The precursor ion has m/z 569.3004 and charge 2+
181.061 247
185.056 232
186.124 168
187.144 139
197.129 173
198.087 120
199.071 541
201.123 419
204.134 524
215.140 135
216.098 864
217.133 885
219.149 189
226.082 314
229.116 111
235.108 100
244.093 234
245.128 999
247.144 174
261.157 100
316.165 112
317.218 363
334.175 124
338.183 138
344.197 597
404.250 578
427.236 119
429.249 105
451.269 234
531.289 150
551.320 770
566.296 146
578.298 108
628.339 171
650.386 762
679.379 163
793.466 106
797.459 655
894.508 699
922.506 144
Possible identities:
1. NEPFVFSLGK | 99%
Monoisotopic mass: 1136.5866 Da
Precursor mass error: -0.3 ppm
Matched intensity: 75%
Bonds covered: 7 of 9
Source protein: Peptidyl-prolyl cis-trans isomerase FKBP5 (FKBP5, Q13451)
Taxon: Homo sapiens
Observed mass: 1136.586 Da
Residues the ladder does not order: N1-E2, G9-K10
Fragment ions:
- y2-H2O, 186.12
- int. SL, 201.12
- y2, 204.13
- a2, 216.10
- int. PF-CO, 217.13
- int. FV-CO, 219.15
- b2-H2O, 226.08
- int. FS, 235.11
- b2, 244.09
- int. PF, 245.13
- int. FV, 247.14
- int. VFS-H2O, 316.17
- y3, 317.22
- int. VFS, 334.18
- int. PFV, 344.20
- y4, 404.25
- y5, 551.32
- int. PFVFS, 578.30
- y6, 650.39
- y7, 797.46
- y8, 894.51

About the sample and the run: The sample originates from Homo sapiens. Conditions of this sample: strain: SupT1; material: whole-cell lysate; dataset: whole-cell proteome. The digestion used trypsin. Spectra from Q Exactive. Multiply charged fragments may be listed at their singly charged m/z, since the data were charge-deconvoluted.